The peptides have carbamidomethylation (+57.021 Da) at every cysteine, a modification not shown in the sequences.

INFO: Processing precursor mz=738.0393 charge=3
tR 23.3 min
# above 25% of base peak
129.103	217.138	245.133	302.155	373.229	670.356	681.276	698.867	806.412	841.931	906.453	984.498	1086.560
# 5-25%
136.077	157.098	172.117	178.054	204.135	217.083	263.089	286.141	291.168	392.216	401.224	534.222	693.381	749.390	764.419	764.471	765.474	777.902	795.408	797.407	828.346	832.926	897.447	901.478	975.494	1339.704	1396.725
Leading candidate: MIGVEAGGTGPGVGQHASTLTSGK (0.99)
Molecular formula: C92H154N28O33S | Theoretical neutral mass: 2211.0954 Da | Mass error: +0.3 ppm | Explained intensity: 84% | Backbone bonds with an ion: 16 of 23 | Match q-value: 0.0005 | Source protein: Tryptophan synthase beta chain (trpB, Q1PX47) | Location: 273-296 | Neutral mass: 2211.096 Da
Peaks accounted for: y1-H2O (129.10); int GV (157.10); y2 (204.14); a2 (217.14); b2 (245.13); int GVE (286.14); y3 (291.17); b3 (302.16); a4 (373.23); y4 (392.22); b4 (401.22); y14²⁺ (670.36); y7 (693.38); y15²⁺ (698.87); y16²⁺ (749.39); y8 (764.42); y17²⁺ (777.90); y18-H2O²⁺ (797.41); y18²⁺ (806.41); y19-H2O²⁺ (832.93); y19²⁺ (841.93); y20-H2O²⁺ (897.45); y9 (901.48); y20²⁺ (906.45); y22-H2O²⁺ (975.49); y22²⁺ (984.50); y11 (1086.56); y14 (1339.70); y15 (1396.73)

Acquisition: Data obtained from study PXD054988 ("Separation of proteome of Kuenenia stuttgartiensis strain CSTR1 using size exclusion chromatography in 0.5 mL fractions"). The biological source of the sample is Candidatus Kuenenia stuttgartensis. Experimental condition: run type: fraction series; strain: CSTR1; material: cell extract; extract: size exclusion fraction F17 (0.5 mL); fraction: F17. Peptides were generated by digestion with trypsin. Instrument: Orbitrap Fusion (fragmentation by HCD).